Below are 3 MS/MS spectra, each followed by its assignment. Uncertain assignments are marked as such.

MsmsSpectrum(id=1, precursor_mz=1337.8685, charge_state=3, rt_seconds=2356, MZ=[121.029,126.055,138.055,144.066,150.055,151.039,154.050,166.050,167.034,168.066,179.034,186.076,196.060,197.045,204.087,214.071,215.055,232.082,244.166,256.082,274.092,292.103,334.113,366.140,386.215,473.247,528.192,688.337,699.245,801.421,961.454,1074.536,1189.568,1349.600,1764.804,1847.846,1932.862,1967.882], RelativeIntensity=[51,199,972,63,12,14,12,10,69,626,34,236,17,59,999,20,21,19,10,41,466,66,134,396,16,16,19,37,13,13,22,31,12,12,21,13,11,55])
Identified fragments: 386.215 y4; 473.247 y5; 688.337 y8; 801.421 y9; 961.454 y10; 1074.536 y11; 1189.568 y12; 1349.600 y13; 138.055 HexNAc fragment oxonium; 144.066 HexNAc fragment oxonium; 168.066 HexNAc-2H2O oxonium; 186.076 HexNAc-H2O oxonium; 204.087 HexNAc oxonium; 274.092 NeuAc-H2O oxonium; 292.103 NeuAc oxonium; 366.140 HexHexNAc oxonium; 528.192 Hex2HexNAc oxonium; 1764.804 Y0; 1967.882 Y1
Proposed peptides: {"N[Glycan:HexNAc5Hex4NeuAc2]STLC[Carbamidomethyl]DLC[Carbamidomethyl]IGSASGPGR isolated at M+1": "fairly confident"}
Formula: C155H256N30O88S2 | Explained intensity: 84% | Backbone bonds with an ion: 8 of 16 | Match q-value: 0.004 | Residues the ladder does not order: N1-L4, G10-A12, G14-R17

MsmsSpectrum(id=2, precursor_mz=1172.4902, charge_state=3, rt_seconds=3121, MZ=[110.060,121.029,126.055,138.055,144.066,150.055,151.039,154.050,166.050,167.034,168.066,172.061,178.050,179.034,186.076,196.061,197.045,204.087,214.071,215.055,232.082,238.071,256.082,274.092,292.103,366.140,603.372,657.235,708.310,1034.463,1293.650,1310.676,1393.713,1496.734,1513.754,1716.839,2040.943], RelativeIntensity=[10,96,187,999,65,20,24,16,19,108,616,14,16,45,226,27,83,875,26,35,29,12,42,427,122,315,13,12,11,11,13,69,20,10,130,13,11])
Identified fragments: nothing assigned
Proposed peptides: unidentified

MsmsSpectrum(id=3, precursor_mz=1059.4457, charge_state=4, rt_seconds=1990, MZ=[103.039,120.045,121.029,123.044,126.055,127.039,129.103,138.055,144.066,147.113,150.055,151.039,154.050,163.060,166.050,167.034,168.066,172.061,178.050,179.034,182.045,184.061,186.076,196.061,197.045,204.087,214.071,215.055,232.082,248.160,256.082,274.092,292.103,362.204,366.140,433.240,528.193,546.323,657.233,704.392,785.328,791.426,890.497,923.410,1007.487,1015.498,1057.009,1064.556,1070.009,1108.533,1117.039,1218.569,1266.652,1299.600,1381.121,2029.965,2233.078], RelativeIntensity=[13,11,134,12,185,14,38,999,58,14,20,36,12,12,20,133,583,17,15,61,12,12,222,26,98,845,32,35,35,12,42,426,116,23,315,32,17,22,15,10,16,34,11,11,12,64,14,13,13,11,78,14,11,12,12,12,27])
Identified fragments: 147.113 y1; 248.160 y2; 362.204 y3; 433.240 y4; 546.323 y5; 704.392 y7; 791.426 y8; 890.497 y9; 1064.556 y11; 1266.652 y13; 129.103 y1-18; 138.055 HexNAc fragment oxonium; 144.066 HexNAc fragment oxonium; 168.066 HexNAc-2H2O oxonium; 186.076 HexNAc-H2O oxonium; 204.087 HexNAc oxonium; 274.092 NeuAc-H2O oxonium; 292.103 NeuAc oxonium; 366.140 HexHexNAc oxonium; 528.193 Hex2HexNAc oxonium; 657.233 HexHexNAcNeuAc oxonium; 1015.498 Y0^2; 1117.039 Y1^2; 1218.569 Y2^2; 1299.600 Y3^2; 2233.078 Y1
Proposed peptides: {"VKDFN[Glycan:HexNAc4Hex5NeuAc2]C[Carbamidomethyl]TTSSVSSALANTK": "fairly confident"}
Formula: C168H276N30O93S | Error: +0.6 ppm | Explained intensity: 79% | Backbone bonds with an ion: 10 of 18 | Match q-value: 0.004 | Residues the ladder does not order: V1-C6, S13-A14

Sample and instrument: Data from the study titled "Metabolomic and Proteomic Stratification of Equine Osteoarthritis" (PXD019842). Biological source: Equus caballus. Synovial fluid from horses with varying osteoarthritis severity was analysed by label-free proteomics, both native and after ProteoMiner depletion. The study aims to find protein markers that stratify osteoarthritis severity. The protease here was trypsin. The instrument was Q Exactive.